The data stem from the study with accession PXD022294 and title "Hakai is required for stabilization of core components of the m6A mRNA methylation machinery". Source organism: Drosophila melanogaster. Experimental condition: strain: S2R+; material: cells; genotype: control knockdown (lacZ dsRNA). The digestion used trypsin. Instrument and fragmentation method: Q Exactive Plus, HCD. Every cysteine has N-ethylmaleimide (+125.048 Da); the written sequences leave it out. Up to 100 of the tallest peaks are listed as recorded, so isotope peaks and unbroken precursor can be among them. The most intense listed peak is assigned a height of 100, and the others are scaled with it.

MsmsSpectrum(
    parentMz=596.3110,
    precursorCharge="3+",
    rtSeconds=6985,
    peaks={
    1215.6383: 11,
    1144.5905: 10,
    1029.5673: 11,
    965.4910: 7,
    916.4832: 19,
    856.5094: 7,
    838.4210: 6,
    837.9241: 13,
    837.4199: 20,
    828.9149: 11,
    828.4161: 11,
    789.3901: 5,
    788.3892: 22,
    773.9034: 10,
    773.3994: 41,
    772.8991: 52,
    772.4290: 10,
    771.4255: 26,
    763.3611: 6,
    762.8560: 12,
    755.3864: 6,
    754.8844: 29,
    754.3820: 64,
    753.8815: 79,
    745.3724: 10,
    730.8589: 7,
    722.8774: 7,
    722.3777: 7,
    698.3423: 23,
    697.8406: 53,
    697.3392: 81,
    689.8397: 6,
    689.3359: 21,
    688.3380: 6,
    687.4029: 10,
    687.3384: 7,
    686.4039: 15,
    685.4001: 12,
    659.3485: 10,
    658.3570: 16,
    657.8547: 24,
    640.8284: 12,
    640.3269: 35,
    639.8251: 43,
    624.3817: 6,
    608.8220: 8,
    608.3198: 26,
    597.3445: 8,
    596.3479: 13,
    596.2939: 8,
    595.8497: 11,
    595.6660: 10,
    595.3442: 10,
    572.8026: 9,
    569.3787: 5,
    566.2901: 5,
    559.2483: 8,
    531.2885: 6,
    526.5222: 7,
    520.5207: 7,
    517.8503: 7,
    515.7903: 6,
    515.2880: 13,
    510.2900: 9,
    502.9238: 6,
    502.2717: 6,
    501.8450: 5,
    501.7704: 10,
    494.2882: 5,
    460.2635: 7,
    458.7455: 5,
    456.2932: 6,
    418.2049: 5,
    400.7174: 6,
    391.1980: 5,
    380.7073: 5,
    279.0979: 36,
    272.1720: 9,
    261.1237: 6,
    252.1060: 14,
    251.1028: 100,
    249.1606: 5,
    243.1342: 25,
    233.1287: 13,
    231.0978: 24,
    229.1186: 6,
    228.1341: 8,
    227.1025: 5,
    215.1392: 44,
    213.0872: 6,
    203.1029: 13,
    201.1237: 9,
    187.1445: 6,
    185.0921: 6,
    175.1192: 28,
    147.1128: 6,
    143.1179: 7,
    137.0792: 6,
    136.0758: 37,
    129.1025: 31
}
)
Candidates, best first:
* IETEVADLKEQLNER [high, 99%]
Modifications: none
Monoisotopic mass: 1785.9109 Da
Cleavages seen: 13 of 14
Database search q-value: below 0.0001
Residues the ladder does not order: N13-E14
Fragment matches: y13++ at 772.8991 | a2 at 215.1392 | y13++ 13C at 773.3994 | y1 at 175.1192 | y10++ at 608.3198 | b2 at 243.1342 | y11++ at 657.8547 | y6 at 788.3892 | y14++ at 837.4199 | y7 at 916.4832 | y11++ 13C at 658.3570 | y14++ 13C at 837.9241 | y8++ at 515.2880 | y14-H2O++ 13C at 828.9149 | y10 at 1215.6383 | y8 at 1029.5673 | y14-H2O++ at 828.4161 | y9 at 1144.5905 | y5 at 659.3485 | y13++ 13C2 at 773.9034 | y9++ at 572.8026 | y10++ 13C at 608.8220 | y12++ at 722.3777 | y12++ 13C at 722.8774 | y4 at 531.2885 | y8++ 13C at 515.7903 | y14++ 13C2 at 838.4210 | y7++ at 458.7455 | y6 13C at 789.3901 | y3 at 418.2049